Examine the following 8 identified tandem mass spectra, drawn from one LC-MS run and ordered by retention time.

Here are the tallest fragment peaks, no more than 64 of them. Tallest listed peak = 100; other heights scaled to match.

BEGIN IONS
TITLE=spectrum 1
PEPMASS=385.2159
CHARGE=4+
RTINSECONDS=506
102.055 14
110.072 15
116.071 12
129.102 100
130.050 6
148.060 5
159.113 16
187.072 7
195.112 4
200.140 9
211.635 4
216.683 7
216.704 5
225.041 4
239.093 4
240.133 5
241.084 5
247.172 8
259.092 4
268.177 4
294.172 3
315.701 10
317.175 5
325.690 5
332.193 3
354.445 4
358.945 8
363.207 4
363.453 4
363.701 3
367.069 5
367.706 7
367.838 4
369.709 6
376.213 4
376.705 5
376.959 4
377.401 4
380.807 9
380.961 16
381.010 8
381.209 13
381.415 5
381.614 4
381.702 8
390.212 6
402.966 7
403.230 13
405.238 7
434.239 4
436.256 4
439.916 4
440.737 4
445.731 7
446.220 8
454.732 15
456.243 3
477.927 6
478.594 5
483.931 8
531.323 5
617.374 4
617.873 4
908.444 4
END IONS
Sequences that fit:
* KRHVEEEVKAKNA (99%)
Elemental formula: C65H112N22O21 | Theoretical neutral mass: 1536.8372 Da | Share of listed intensity explained: 32% | Cleavages seen: 7 of 12 | Observed mass: 1536.834 Da
Peak labels: 102.06 (imm E) | 110.07 (imm H) | 187.07 (y2-NH3) | 211.64 (b3^2) | 268.18 (b2-NH3) | 315.70 (y6^2) | 317.18 (b5-NH3^2) | 325.69 (b5^2) | 332.19 (y3) | 380.96 (p-NH3^4) | 381.21 (b6-H2O^2) | 381.70 (b6-NH3^2) | 390.21 (b6^2) | 403.23 (y4) | 405.24 (b3-NH3) | 445.73 (b7-H2O^2) | 446.22 (b7-NH3^2) | 454.73 (b7^2) | 531.32 (y5)

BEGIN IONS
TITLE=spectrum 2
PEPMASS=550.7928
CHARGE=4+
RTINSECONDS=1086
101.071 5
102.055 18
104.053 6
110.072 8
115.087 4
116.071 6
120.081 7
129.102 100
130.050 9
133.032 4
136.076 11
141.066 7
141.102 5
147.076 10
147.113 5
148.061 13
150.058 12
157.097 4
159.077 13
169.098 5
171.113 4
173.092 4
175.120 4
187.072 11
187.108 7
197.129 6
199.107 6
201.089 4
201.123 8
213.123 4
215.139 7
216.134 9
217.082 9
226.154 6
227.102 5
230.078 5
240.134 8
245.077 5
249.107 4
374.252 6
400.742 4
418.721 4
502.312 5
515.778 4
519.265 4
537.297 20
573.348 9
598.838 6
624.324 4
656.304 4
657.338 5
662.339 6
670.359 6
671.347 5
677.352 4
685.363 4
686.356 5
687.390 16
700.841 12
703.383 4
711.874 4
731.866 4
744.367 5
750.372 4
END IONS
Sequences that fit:
* SKNDETVRQLNDINAQKAR (90%)
Elemental formula: C89H154N32O33 | Theoretical neutral mass: 2199.1356 Da | Share of listed intensity explained: 21% | Cleavages seen: 8 of 18 | Observed mass: 2199.142 Da
Peak labels: 101.07 (imm Q) | 102.06 (imm E) | 175.12 (y1) | 199.11 (b2-NH3) | 216.13 (b2) | 374.25 (y3) | 400.74 (y7^2) | 502.31 (y4) | 573.35 (y5) | 624.32 (y16^3) | 662.34 (y17^3) | 670.36 (y6-NH3) | 687.39 (y6) | 700.84 (b12^2)

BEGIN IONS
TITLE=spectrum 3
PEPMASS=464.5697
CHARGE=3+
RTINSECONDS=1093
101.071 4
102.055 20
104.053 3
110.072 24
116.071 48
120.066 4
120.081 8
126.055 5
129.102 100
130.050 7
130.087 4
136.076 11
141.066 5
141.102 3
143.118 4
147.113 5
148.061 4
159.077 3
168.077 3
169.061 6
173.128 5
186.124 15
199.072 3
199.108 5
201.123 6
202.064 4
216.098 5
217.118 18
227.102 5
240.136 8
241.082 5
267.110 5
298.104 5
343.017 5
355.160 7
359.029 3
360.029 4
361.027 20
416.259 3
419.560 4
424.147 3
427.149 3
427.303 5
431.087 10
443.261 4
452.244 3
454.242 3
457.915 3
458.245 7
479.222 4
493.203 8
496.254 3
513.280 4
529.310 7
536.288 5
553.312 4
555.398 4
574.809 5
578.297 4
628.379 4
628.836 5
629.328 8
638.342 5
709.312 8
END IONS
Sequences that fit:
* NELRVAPEEHPT (90%)
Elemental formula: C59H94N18O21 | Theoretical neutral mass: 1390.6841 Da | Share of listed intensity explained: 20% | Cleavages seen: 5 of 11 | Source protein: Skeletal muscle alpha-actin (Q6TKP3) | Location: 94-105 | Observed mass: 1390.687 Da
Peak labels: 102.06 (y1-H2O) | 110.07 (imm H) | 120.07 (y1) | 199.11 (y2-H2O) | 216.10 (a2) | 217.12 (y2) | 355.16 (y6^2) | 496.25 (b4-NH3) | 513.28 (b4) | 574.81 (y10^2) | 709.31 (y6)

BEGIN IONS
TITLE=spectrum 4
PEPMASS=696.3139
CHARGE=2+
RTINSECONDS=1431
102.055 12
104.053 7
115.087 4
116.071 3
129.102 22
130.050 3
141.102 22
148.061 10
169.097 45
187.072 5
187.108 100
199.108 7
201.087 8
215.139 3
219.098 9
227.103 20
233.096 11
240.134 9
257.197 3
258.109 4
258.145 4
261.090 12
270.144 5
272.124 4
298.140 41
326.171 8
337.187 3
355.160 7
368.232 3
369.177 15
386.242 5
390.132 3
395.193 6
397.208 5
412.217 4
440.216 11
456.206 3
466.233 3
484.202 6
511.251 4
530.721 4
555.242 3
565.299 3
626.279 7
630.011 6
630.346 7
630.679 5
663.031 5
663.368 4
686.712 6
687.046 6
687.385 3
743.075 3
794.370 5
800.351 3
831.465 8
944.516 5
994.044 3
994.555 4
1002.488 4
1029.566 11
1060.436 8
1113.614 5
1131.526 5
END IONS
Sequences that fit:
* MEEAQERADIAE (90%)
Elemental formula: C55H90N16O24S | Theoretical neutral mass: 1390.6035 Da | Share of listed intensity explained: 16% | Cleavages seen: 5 of 11 | Observed mass: 1390.613 Da
Peak labels: 102.06 (imm E) | 104.05 (imm M) | 130.05 (y1-H2O) | 148.06 (y1) | 201.09 (y2-H2O) | 219.10 (y2) | 233.10 (a2) | 261.09 (b2) | 390.13 (b3) | 530.72 (b9^2) | 1002.49 (y9) | 1060.44 (b9) | 1131.53 (y10)

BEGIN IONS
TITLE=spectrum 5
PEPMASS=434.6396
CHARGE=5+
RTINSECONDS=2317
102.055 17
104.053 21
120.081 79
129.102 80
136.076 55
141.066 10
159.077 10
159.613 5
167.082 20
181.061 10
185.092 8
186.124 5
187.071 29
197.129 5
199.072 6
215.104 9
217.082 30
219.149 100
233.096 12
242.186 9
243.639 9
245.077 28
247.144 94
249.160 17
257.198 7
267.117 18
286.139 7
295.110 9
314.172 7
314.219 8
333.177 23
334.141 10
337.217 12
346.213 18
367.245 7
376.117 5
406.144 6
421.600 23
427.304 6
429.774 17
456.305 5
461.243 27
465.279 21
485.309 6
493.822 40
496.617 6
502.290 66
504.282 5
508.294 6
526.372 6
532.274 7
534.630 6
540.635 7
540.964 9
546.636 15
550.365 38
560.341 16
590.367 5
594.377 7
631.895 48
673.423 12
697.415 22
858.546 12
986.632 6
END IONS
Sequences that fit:
* FVVDADEMYLKGKLVKKEG (99%)
Elemental formula: C99H161N23O29S | Theoretical neutral mass: 2168.1551 Da | Share of listed intensity explained: 74% | Cleavages seen: 13 of 18 | Observed mass: 2168.162 Da
Peak labels: 102.06 (imm E) | 104.05 (imm M) | 120.08 (imm F) | 136.08 (imm Y) | 186.12 (internal KG) | 187.07 (y2-H2O) | 215.10 (internal VD) | 217.08 (internal DE-CO) | 219.15 (a2) | 242.19 (internal LK) | 245.08 (internal DE) | 247.14 (b2) | 257.20 (internal KK) | 267.12 (internal MY-CO) | 286.14 (internal VDA) | 295.11 (internal MY) | 314.17 (internal VVD) | 314.22 (internal KGK) | 333.18 (y3) | 337.22 (y6^2) | 346.21 (b3) | 367.25 (y10^3) | 376.12 (internal DEM) | 421.60 (y11^3) | 427.30 (internal LKGK) | 429.77 (y8^2) | 461.24 (b4) | 465.28 (y12^3) | 485.31 (y9-NH3^2) | 493.82 (y9^2) | 504.28 (a5) | 508.29 (y13^3) | 532.27 (b5) | 546.64 (y14^3) | 550.37 (y10^2) | 560.34 (y5) | 631.90 (y11^2) | 673.42 (y6) | 697.42 (y12^2) | 858.55 (y8) | 986.63 (y9)

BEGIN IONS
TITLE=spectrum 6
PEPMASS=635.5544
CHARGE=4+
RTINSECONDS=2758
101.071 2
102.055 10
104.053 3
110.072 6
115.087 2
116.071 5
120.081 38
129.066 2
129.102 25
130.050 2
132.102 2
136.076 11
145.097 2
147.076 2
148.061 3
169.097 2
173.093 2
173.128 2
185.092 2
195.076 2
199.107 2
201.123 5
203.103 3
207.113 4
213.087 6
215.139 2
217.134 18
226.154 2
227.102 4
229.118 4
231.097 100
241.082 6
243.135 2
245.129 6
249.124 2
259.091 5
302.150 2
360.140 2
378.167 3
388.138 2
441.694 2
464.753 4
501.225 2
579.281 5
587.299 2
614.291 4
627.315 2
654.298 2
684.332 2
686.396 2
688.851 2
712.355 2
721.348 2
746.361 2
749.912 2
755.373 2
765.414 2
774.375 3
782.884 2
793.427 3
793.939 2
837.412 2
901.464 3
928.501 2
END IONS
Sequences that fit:
* PFGNTHNNFKLNYKVEEEFPD (90%)
Elemental formula: C116H163N29O36 | Theoretical neutral mass: 2538.1816 Da | Share of listed intensity explained: 66% | Cleavages seen: 8 of 20 | Source protein: creatine kinase (C7ASM1) | Location: 2-22 | Observed mass: 2538.188 Da
Peak labels: 102.06 (imm E) | 110.07 (imm H) | 120.08 (imm F) | 136.08 (imm Y) | 201.12 (internal VE-CO) | 213.09 (y2-H2O) | 217.13 (a2) | 229.12 (internal VE) | 231.10 (y2) | 241.08 (internal EE-H2O) | 245.13 (b2) | 259.09 (internal EE) | 302.15 (b3) | 378.17 (y3) | 388.14 (internal EEE) | 441.69 (b8^2) | 579.28 (b10^2) | 654.30 (b6) | 684.33 (b12-NH3^2) | 721.35 (b18^3) | 774.38 (b13^2)

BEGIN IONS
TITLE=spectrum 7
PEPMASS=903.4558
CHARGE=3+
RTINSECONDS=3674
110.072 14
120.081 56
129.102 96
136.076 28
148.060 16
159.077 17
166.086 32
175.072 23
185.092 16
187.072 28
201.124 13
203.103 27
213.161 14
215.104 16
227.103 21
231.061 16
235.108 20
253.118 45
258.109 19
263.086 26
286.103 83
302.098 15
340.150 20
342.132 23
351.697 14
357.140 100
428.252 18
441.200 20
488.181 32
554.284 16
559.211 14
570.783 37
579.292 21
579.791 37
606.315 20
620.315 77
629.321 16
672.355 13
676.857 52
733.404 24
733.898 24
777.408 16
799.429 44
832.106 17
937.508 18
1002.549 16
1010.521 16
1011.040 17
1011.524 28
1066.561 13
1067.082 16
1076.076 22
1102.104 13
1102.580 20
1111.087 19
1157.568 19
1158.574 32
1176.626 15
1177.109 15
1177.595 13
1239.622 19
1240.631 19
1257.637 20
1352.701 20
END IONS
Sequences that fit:
* [+42.0106]-GDAAMAEFGLAAPYLRKSDRERLE (90%)
Elemental formula: C117H186N34O38S | Theoretical neutral mass: 2707.3388 Da | Share of listed intensity explained: 29% | Cleavages seen: 8 of 23 | Observed mass: 2707.346 Da
Peak labels: 120.08 (imm F) | 136.08 (imm Y) | 148.06 (y1) | 187.07 (a2) | 258.11 (a3) | 286.10 (b3) | 351.70 (y5^2) | 357.14 (b4) | 488.18 (b5) | 559.21 (b6) | 937.51 (y16^2) | 1011.04 (y17^2) | 1066.56 (y18-H2O^2) | 1102.58 (y19-NH3^2) | 1111.09 (y19^2)

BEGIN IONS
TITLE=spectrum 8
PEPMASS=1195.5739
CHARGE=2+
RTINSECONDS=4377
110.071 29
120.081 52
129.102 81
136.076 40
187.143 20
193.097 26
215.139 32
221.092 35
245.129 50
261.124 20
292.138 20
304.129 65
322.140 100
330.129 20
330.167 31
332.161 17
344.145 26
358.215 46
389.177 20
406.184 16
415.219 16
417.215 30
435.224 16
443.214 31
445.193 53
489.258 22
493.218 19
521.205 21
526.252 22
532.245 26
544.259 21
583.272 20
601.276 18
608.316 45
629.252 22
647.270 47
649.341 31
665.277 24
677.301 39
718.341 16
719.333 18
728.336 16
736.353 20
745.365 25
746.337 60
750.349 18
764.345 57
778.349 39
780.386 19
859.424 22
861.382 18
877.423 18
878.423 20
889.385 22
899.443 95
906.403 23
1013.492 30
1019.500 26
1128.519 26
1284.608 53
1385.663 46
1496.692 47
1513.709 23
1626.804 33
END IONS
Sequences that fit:
* GYTLDDVIQTGVDNPGHPFIMT (99%)
Elemental formula: C106H160N26O35S | Theoretical neutral mass: 2389.1260 Da | Share of listed intensity explained: 70% | Cleavages seen: 13 of 21 | Source protein: creatine kinase (C7ASM1) | Location: 50-71 | Observed mass: 2389.133 Da
Peak labels: 110.07 (imm H) | 120.08 (imm F) | 136.08 (imm Y) | 187.14 (internal TL-CO) | 193.10 (a2) | 215.14 (internal TL) | 221.09 (b2) | 245.13 (internal PF) | 292.14 (internal PGH) | 304.13 (b3-H2O) | 322.14 (b3) | 330.13 (internal DDV) | 330.17 (internal TLD) | 344.15 (internal LDD) | 358.22 (internal PFI) | 406.18 (internal NPGH) | 417.22 (b4-H2O) | 435.22 (b4) | 443.21 (internal LDDV) | 445.19 (internal TLDD) | 532.25 (b5-H2O) | 608.32 (y5) | 647.27 (b6-H2O) | 665.28 (b6) | 736.35 (a7) | 745.37 (y6) | 746.34 (b7-H2O) | 764.35 (b7) | 859.42 (b8-H2O) | 877.42 (b8) | 899.44 (y8) | 1013.49 (y9) | 1128.52 (y10) | 1284.61 (y12) | 1385.66 (y13) | 1496.69 (y14-NH3) | 1513.71 (y14) | 1626.80 (y15)

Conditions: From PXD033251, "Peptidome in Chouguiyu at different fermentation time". Origin (species): Siniperca chuatsi. Sample details: material: fermented fish (Chouguiyu); treatment: spontaneous fermentation; time: 8 days fermentation; extract: peptide extract (0.01 M HCl, ethanol deproteinised). Digestion enzyme: none used. The instrument in this experiment was Q Exactive HF; ions were fragmented by HCD.